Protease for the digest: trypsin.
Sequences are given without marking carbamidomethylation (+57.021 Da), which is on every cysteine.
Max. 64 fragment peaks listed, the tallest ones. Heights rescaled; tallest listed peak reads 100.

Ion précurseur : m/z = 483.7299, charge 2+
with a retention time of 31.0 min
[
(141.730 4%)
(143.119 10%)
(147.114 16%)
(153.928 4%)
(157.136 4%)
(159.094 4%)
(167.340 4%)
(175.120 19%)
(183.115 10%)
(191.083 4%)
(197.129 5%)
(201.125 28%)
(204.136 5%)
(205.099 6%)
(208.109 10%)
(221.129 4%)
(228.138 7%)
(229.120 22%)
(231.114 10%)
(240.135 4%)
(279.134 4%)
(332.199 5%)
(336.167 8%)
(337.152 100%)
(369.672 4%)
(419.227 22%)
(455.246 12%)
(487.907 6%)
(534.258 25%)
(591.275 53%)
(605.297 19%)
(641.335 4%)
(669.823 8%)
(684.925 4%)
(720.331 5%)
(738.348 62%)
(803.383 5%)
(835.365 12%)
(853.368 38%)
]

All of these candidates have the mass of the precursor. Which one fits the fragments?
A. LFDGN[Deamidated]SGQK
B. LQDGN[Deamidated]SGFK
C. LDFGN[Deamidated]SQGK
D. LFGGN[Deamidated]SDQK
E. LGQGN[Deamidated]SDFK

Option C. Matched b and y ions by option: 6 for A, 2 for B, 10 for C, 2 for D and 2 for E.

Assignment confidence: confident, 98%
Peak assignments: 147.114 y1, 201.125 a2, 204.136 y2, 205.099 int FG, 229.120 b2, 332.199 y3, 369.672 y7(2+), 419.227 y4, 534.258 y5, 591.275 y6, 720.331 y7-H2O, 738.348 y7, 835.365 y8-H2O, 853.368 y8